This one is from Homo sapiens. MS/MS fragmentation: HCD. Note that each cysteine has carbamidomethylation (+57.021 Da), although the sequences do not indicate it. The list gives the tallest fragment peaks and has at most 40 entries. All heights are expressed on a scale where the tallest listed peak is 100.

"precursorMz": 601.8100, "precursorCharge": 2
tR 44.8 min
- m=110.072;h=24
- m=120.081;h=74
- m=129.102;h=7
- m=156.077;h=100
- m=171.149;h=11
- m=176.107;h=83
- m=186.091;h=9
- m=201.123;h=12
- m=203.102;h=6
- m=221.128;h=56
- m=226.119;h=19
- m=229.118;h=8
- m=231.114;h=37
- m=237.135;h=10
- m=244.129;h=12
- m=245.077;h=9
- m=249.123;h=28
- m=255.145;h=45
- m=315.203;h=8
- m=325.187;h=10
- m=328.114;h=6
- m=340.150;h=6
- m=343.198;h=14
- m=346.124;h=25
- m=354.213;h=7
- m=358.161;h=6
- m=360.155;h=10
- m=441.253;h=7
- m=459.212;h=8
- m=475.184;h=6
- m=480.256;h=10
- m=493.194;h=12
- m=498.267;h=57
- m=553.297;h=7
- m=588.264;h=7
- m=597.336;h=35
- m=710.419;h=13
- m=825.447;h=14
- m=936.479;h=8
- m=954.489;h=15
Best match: FTEDLVGSVVH
Confidence: strong
Modifications: none
Chemical formula: C54H83N13O18
Calculated monoisotopic mass: 1201.5979 Da
Explained intensity: 82%
Bonds covered: 8 of 10
Protein: MTOR-associated protein MEAK7 (MEAK7, Q6P9B6)
Protein positions: 129-139
Measured neutral mass: 1201.605 Da
Assignments: y1 = 156.077, imm(F) = 120.081, y5 = 498.267, a2 = 221.128, y2 = 255.145, b2-H2O = 231.114, y6 = 597.336, b2 = 249.123, internal TED = 346.124, imm(H) = 110.072, internal VGS-H2O = 226.119, y9 = 954.489, y8 = 825.447, internal VGSV = 343.198, y7 = 710.419, internal VGS = 244.129, internal DL-CO = 201.123, b4 = 493.194, b3-H2O = 360.155, y2-H2O = 237.135, y5-H2O = 480.256, internal ED = 245.077, internal DL = 229.118, y9-H2O = 936.479, y3 = 354.213, b5-H2O = 588.264, internal TED-H2O = 328.114, b4-H2O = 475.184, internal EDL-H2O = 340.150, internal EDL = 358.161